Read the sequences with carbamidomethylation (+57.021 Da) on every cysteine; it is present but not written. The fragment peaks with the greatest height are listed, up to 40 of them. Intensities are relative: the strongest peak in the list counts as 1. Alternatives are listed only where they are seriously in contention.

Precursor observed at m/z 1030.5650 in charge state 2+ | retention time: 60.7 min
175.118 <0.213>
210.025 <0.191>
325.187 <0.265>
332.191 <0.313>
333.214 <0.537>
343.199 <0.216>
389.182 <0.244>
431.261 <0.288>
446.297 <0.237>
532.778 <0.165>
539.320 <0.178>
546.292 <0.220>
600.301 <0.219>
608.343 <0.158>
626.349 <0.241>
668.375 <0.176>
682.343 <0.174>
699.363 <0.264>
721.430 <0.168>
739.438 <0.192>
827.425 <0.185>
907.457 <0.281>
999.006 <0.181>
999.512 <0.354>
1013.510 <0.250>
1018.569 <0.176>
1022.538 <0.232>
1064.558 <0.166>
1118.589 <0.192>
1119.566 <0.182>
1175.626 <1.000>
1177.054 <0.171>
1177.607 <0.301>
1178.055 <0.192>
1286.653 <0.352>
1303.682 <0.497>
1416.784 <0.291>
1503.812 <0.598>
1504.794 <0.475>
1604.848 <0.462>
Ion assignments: y3 +SVK (333.214) | y4 +I (446.297) | y11 (1175.626) | y12 +Q (1303.682) | y13 +L (1416.784) | y14 +S (1503.812) | y15 +T (1604.848) | b4 (343.199) | y12-NH3 (1286.653) | b4-H2O (325.187) | b6-H2O (539.320) | b7-H2O (626.349) | b8-H2O (739.438)
Likeliest peptide: LGATLTSLQGTSDQLQISVK, good, 90%
Modifications: none; Molecular formula: C88H154N24O32; Calculated monoisotopic mass: 2059.1161 Da; Intensity explained: 45%; Cleavages seen: 8 of 19; Organism: Synechocystis sp.; Stretches of unproven order: L1-T4, G10-Q16, S18-K20

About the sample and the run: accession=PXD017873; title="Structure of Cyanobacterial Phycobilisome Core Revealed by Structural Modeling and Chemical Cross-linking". The sample was prepared from Synechocystis sp. PCC 6803 substr. GT-S. Experimental condition: treatment: BS3 chemical cross-linking. The protease here was trypsin. Spectra from Q Exactive HF.